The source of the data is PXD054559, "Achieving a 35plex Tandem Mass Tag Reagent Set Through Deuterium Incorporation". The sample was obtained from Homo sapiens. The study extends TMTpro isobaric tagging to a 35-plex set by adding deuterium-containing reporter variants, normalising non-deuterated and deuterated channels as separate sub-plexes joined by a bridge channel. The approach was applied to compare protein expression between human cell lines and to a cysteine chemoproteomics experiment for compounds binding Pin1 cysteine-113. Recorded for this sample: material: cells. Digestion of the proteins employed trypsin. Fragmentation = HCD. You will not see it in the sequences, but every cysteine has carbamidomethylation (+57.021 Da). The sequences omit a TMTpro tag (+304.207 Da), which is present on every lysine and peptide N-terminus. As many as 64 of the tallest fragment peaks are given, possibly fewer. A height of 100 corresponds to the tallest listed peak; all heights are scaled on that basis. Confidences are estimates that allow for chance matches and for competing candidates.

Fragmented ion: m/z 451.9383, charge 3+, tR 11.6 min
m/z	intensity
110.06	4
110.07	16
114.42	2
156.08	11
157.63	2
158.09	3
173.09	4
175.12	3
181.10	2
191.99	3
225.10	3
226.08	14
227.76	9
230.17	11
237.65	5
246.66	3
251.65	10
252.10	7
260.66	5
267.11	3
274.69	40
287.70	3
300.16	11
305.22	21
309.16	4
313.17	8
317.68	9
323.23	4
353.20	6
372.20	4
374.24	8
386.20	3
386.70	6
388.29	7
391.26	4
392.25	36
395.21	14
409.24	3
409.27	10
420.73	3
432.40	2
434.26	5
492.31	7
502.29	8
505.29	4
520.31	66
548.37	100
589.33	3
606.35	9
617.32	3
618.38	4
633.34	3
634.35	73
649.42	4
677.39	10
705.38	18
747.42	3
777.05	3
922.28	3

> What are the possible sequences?
SQNATPK
Chance of being right: 0.99

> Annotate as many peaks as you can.
548.37,y2
634.35,b3
520.31,b2
274.69,y2 2+
392.25,b1
305.22,cleaved tag
705.38,b4
677.39,a4
606.35,a3
502.29,b2-H2O
492.31,a2
173.09,int. AT
649.42,y3
617.32,b3-NH3
409.24,y5-NH3 2+

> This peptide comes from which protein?
Melanoma-associated antigen D1 (MAGED1, Q9Y5V3), residues 114 to 120.

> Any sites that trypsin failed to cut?
None were missed.

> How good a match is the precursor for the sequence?
A theoretical m/z of 451.9376 puts the error at +1.6 ppm.